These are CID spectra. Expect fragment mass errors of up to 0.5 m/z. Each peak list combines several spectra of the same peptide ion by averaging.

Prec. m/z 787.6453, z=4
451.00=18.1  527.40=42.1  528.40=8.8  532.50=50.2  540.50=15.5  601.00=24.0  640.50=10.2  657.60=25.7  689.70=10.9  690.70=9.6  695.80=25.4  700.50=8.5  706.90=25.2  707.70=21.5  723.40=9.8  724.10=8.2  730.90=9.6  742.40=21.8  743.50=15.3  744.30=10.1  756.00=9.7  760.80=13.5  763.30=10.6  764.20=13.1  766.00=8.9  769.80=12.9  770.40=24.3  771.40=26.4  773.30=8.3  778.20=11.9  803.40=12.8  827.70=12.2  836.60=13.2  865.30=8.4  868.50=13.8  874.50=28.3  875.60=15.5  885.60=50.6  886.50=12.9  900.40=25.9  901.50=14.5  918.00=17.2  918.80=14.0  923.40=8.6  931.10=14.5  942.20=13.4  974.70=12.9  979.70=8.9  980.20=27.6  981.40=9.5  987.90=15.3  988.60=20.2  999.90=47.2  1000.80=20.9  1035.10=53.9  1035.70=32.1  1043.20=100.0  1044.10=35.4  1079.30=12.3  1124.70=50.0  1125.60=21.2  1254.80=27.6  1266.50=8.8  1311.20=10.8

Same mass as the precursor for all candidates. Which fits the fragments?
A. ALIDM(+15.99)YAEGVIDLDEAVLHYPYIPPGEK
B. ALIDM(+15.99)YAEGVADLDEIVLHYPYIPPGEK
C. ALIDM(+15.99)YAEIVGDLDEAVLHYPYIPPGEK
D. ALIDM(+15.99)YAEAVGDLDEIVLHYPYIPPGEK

Best fit: B
How many b and y ions match? 21 for A, 26 for B, 17 for C and 22 for D.

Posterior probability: 99%
Peak annotations: {"b(19)^2": 1043.20, "y(18)^2": 1035.10, "y(15)^2": 885.60, "y(9)^2": 532.50, "b(20)^2": 1124.70, "y(17)^2": 999.90, "y(5)": 527.40, "b(9)": 980.20, "b(22)^2": 1254.80, "y(8)": 900.40, "b(17)^2": 918.00, "y(8)+i": 901.50, "b(16)^2": 868.50, "y(16)^2": 942.20, "b(18)^2": 974.70, "y(7)": 803.40, "b(10)": 1079.30, "b(23)^2": 1311.20, "y(6)": 640.50, "b(6) or y(19)^3": 723.40, "y(5)+i": 528.40, "b(8)": 923.40}